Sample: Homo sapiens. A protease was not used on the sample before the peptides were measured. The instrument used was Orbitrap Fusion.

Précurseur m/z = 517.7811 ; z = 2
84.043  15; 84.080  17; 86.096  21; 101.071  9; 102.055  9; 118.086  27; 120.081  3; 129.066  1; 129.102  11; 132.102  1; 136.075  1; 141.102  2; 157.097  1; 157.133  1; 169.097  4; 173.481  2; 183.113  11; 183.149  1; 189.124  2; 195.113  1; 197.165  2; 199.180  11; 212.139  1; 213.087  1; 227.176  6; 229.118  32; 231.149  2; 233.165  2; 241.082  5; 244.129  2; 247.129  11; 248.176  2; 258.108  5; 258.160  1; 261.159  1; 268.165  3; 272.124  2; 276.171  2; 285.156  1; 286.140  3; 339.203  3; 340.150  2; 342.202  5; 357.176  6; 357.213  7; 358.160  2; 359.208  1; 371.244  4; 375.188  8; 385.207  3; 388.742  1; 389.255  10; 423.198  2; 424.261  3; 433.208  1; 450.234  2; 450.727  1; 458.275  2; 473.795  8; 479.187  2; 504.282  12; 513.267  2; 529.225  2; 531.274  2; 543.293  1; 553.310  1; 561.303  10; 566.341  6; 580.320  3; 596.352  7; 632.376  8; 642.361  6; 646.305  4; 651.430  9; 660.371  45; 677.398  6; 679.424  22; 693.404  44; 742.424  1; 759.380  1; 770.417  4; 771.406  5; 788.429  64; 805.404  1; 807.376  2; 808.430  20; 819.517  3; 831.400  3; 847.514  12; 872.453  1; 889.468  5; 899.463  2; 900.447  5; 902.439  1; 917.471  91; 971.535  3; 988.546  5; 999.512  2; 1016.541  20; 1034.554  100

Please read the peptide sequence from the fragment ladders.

The precursor m/z of 517.7811 at charge 2+ translates to a neutral mass of 1033.548 Da.

y ions read from the C-terminal end; the starting point is water plus a proton (19.018):
y1 118.086: +99.068 = V
y2 247.129: +129.043 = E
y3 375.188: +128.059 = Q
y(n) 531.274: +156.086 = a gap that may be R, or G + V (this step gives no order)
y(n) 646.305: +115.031 = D
Intact peptide (MH+) less the final y ion: 388.25 = a stretch of undetermined residues

The b ions, taken from the N-terminus, build up from a proton (1.007):
b2 276.171: +275.164 = a gap that may be F + K (this step gives no order)
b3 389.255: +113.084 = L/I
b4 504.282: +115.027 = D
b5 561.303: +57.021 = G
b6 660.371: +99.068 = V
b7 788.429: +128.058 = Q
b8 917.471: +129.042 = E
Remainder from the last b ion to MH+ minus water: 99.07 = V

Combined: {275.164}LDGVQEV. These steps give only the mass of each gap. L is written for L/I.

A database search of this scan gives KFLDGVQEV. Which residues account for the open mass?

KF accounts for the 275.164 gap (calc. 275.163).
Total: 1033.544 Da calculated, 1033.548 Da from the precursor.

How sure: firm, 99%
What each peak is: precursor = 1034.554, b8 = 917.471, b7 = 788.429, b6 = 660.371, y2-H2O = 229.118, y1 = 118.086, imm L/I = 86.096, imm K-NH3 = 84.080, b4 = 504.282, y2 = 247.129, int. GV-CO = 129.102, b5 = 561.303, b3 = 389.255, imm Q = 101.071, imm E = 102.055, y3 = 375.188, a6 = 632.376, y3-H2O = 357.176, b6-H2O = 642.361, b8-NH3 = 900.447, b7-NH3 = 771.406, int. QE = 258.108, b7-H2O = 770.417, y6 = 646.305, b3-H2O = 371.244, imm F = 120.081, int. LDGV = 385.207, int. LDG = 286.140, b2 = 276.171, int. DGV = 272.124, y5-H2O = 513.267, y5 = 531.274, int. FL-CO = 233.165, y3-NH3 = 358.160, b8-H2O++ = 450.234, a2 = 248.176, b8-H2O = 899.463, b4-NH3++ = 244.129, b5-H2O = 543.293, int. GVQ = 285.156, int. FL = 261.159, b2-H2O = 258.160, int. GV = 157.097, int. FLDG = 433.208, b8-NH3++ = 450.727
Probably mixed in: RLAPAGIPAVA, 2+, precursor 518.32. Ions: y2 = 189.124, y4 = 357.213, b6 = 566.341, b7 = 679.424, b9 = 847.514